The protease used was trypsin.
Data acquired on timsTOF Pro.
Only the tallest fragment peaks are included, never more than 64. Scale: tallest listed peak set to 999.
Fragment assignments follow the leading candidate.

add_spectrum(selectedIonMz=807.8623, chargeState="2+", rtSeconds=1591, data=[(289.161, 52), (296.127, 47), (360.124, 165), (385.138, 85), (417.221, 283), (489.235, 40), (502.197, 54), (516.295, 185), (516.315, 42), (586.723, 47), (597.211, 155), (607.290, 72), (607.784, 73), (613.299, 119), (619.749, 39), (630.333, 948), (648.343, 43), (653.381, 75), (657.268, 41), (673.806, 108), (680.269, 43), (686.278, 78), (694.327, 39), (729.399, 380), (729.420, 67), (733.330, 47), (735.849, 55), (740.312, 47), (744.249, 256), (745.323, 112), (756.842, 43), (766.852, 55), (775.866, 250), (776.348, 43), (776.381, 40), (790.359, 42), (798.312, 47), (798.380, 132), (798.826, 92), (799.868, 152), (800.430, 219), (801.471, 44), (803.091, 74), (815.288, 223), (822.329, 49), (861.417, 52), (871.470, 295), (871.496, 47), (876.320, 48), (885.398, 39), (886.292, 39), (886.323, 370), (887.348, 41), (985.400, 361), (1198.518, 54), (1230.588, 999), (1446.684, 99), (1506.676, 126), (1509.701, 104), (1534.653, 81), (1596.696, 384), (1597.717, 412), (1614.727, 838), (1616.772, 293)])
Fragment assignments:
- y2, 289.161
- int. PDM[Oxidation], 360.124
- b4, 385.138
- y3, 417.221
- int. PDM[Oxidation]AA, 502.197
- y4, 516.295
- b6, 597.211
- y11-17^2, 607.290
- y5-17, 613.299
- y5, 630.333
- y6, 729.399
- b7, 744.249
- precursor-64^2, 775.866
- y7, 800.430
- b8, 815.288
- b9-64, 822.329
- y8, 871.470
- b9, 886.323
- b10, 985.400
- b12, 1198.518
- y11, 1230.588
- y13, 1446.684
- precursor, 1614.727
Match: [Gln->pyro-Glu]-QGTDPDM[Oxidation]AAVNVQNR, 99%
Modified residues: cyclisation to pyroglutamate on the N-terminus and oxidation on M7
Elemental formula: C64H103N21O26S
Theoretical neutral mass: 1613.7104 Da
Error: -0.2 ppm
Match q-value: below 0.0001
Observed mass: 1613.710 Da
Stretches of unproven order: Q1-G2, T3-D4, P5-D6, N14-R15